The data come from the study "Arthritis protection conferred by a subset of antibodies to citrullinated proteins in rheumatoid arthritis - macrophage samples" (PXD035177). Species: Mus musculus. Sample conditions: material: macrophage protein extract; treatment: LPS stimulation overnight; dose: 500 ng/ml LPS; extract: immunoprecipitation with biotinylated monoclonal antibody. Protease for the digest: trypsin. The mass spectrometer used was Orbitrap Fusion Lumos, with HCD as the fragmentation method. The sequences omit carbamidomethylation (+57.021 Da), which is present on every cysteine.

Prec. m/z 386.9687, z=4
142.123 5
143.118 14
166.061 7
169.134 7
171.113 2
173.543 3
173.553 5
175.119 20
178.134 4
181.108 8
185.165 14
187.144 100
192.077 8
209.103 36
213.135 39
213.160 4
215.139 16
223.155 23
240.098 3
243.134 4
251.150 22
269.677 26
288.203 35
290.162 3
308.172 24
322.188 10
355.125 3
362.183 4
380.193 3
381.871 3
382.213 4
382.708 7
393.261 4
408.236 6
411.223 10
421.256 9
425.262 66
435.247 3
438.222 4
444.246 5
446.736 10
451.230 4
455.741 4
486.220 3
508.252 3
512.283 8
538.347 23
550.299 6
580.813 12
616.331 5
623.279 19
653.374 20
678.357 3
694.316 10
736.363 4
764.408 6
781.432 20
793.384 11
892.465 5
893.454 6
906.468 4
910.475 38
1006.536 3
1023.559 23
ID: TLVAHIEQDIHLR 99%
Formula: C68H113N21O20; Precursor mass error: -0.9 ppm; Share of listed intensity explained: 84%; Bonds covered: 11 of 12; From protein: Antiviral innate immune response effector IFIT1 (Ifit1, Q64282); Taxon: Mus musculus; Measured neutral mass: 1543.846 Da
Fragment assignments: 143.118 -> int. VA-CO | 171.113 -> int. VA | 175.119 -> y1 | 181.108 -> int. AH-CO | 185.165 -> int. LV-CO | 187.144 -> a2 | 209.103 -> int. AH | 213.135 -> y3^2 | 213.160 -> int. LV | 215.139 -> b2 | 223.155 -> int. HI-CO | 243.134 -> int. IE | 251.150 -> int. HI | 269.677 -> y4^2 | 288.203 -> y2 | 308.172 -> int. VAH | 322.188 -> int. AHI | 362.183 -> int. HIE-H2O | 380.193 -> int. HIE | 382.213 -> y6-H2O^2 | 408.236 -> y3-NH3 | 411.223 -> y10^3 | 421.256 -> int. LVAH | 425.262 -> y3 | 444.246 -> y11^3 | 446.736 -> y7-H2O^2 | 451.230 -> int. AHIE | 455.741 -> y7^2 | 486.220 -> int. IEQD | 508.252 -> int. HIEQ | 512.283 -> y8^2 | 538.347 -> y4 | 580.813 -> y9^2 | 616.331 -> y10^2 | 653.374 -> y5 | 764.408 -> y6-NH3 | 781.432 -> y6 | 892.465 -> y7-H2O | 893.454 -> y7-NH3 | 910.475 -> y7 | 1006.536 -> y8-NH3 | 1023.559 -> y8